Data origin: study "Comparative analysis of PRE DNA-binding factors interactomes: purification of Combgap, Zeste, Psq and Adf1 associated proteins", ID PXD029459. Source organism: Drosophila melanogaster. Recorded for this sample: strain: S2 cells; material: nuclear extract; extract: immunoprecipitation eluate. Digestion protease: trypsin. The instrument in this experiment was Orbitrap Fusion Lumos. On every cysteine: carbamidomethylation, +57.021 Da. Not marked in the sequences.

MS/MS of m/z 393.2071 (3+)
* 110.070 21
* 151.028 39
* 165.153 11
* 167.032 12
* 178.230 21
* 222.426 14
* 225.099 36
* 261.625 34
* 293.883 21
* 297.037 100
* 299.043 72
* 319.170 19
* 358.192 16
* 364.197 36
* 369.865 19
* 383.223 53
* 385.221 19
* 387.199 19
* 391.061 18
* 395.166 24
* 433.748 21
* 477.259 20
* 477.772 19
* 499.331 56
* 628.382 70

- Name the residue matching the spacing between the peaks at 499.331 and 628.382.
  The residue matching the gap of 129.051 is glutamate (E), residue mass 129.043.

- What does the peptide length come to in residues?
  10 residues.

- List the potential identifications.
  SHSTHEVRPK (0.99)

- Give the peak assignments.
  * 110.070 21 [immonium H]
* 151.028 39 [unassigned]
* 165.153 11 [unassigned]
* 167.032 12 [unassigned]
* 178.230 21 [unassigned]
* 222.426 14 [unassigned]
* 225.099 36 [b2]
* 261.625 34 [unassigned]
* 293.883 21 [unassigned]
* 297.037 100 [unassigned]
* 299.043 72 [unassigned]
* 319.170 19 [unassigned]
* 358.192 16 [unassigned]
* 364.197 36 [y9^3+]
* 369.865 19 [unassigned]
* 383.223 53 [y6^2+]
* 385.221 19 [int EVR]
* 387.199 19 [precursor-H2O^3+]
* 391.061 18 [unassigned]
* 395.166 24 [b4-H2O]
* 433.748 21 [y7^2+]
* 477.259 20 [y8^2+]
* 477.772 19 [unassigned]
* 499.331 56 [y4]
* 628.382 70 [y5]